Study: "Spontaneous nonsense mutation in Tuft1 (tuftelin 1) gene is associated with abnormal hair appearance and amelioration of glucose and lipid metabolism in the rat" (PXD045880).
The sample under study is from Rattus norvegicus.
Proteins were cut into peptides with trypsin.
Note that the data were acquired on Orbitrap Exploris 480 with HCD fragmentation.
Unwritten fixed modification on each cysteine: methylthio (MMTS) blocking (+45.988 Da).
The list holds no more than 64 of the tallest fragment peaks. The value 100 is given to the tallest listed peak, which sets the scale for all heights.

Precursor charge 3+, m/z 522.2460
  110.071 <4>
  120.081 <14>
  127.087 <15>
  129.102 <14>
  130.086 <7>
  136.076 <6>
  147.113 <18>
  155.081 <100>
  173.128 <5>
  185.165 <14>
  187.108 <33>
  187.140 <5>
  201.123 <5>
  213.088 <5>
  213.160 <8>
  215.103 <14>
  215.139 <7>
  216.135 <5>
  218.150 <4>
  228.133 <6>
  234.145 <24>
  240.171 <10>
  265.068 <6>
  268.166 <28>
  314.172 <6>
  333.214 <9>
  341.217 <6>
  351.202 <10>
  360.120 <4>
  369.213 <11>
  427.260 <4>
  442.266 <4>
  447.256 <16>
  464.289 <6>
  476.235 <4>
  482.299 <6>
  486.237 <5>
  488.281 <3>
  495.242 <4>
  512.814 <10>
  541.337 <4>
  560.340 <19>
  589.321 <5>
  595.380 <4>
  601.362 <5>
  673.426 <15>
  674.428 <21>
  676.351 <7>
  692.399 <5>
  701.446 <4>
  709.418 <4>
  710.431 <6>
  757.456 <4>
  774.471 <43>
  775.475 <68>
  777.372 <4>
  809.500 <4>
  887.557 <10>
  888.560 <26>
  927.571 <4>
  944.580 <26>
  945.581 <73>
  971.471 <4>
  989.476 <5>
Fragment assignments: 147.113 y1, 218.150 y2, 476.235 y4, 589.321 y5, 676.351 y6, 989.476 y9, 495.242 y9^2+, 215.103 b2, 314.172 b3, 427.260 b4, 129.102 y1-H2O, 130.086 y1-NH3, 201.123 y2-NH3, 971.471 y9-H2O, 486.237 y9-H2O^2+, 187.108 a2
Possible identities:
1) DVVICPDTSLEEAK (prob. 90%)
Mods: only the fixed ones | Precursor mass error: +0.1 ppm | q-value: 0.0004 | Residues the ladder does not order: D1-V2, P6-T8